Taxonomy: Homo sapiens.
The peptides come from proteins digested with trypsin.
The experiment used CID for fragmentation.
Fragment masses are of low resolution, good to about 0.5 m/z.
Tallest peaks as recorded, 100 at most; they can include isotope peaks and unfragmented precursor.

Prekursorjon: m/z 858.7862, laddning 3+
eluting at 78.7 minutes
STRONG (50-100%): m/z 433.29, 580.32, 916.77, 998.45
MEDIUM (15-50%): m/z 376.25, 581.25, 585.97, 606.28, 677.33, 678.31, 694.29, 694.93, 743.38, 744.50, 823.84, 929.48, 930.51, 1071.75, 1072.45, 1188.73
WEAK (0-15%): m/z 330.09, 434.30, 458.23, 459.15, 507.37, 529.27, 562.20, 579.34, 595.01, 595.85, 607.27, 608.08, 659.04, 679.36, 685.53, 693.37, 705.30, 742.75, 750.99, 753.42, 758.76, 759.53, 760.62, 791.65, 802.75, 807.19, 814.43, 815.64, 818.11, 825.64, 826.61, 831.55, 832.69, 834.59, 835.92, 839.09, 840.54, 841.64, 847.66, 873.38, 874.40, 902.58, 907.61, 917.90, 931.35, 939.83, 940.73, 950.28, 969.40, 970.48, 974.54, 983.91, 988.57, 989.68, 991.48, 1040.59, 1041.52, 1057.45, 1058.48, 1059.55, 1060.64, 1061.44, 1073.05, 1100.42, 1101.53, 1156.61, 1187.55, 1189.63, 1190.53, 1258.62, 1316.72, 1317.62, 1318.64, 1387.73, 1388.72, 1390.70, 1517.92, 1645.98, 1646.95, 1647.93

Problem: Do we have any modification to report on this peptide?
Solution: Yes, it is modified: a TMT 6/10/11-plex tag on the N-terminus and a TMT 6/10/11-plex tag on K18.

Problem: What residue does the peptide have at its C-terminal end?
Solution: Lysine, i.e. K.

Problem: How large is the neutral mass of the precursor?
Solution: Result 2573.337 Da; calc: (m/z − 1.00728) × 3.

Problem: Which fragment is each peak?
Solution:
376.25  y1+ +K[TMT6plex]
433.29  y2+ +G
580.32  y3+ +F
743.38  y4+ +Y
929.48  y5+ +W
1058.48  y6+ +E
1187.55  y7+ +E
1258.62  y8+ +A
507.37  b2+ +[TMT6plex]-NY
606.28  b3+ +V
677.33  b4+ +A
873.38  b6+ +PV
988.57  b7+ +D
1188.73  b9+ +SI
595.01  b9++
1316.72  b10+ +Q
1387.73  b11+ +A
823.84  b13++ +EE
916.77  b14++ +W
998.45  b15++ +Y
1071.75  b16++ +F
1100.42  b17++ +G
1040.59  y6-H2O+
585.97  b9-H2O++
694.29  b11++ or y9++
434.30  y2+ isotope
581.25  y3+ isotope
607.27  b3+ isotope
678.31  b4+ isotope
744.50  y4+ isotope
1059.55  y6+ isotope
1189.63  b9+ isotope
1388.72  b11+ isotope

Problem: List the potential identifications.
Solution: [TMT6plex]-NYVAPVDSIQAEEWYFGK[TMT6plex]
Confidence: 0.90

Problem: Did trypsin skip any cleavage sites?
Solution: No site was missed.

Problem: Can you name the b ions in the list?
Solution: b2, b3, b4, b6, b7, b9, b10, b11, b13, b14, b15, b16 and b17.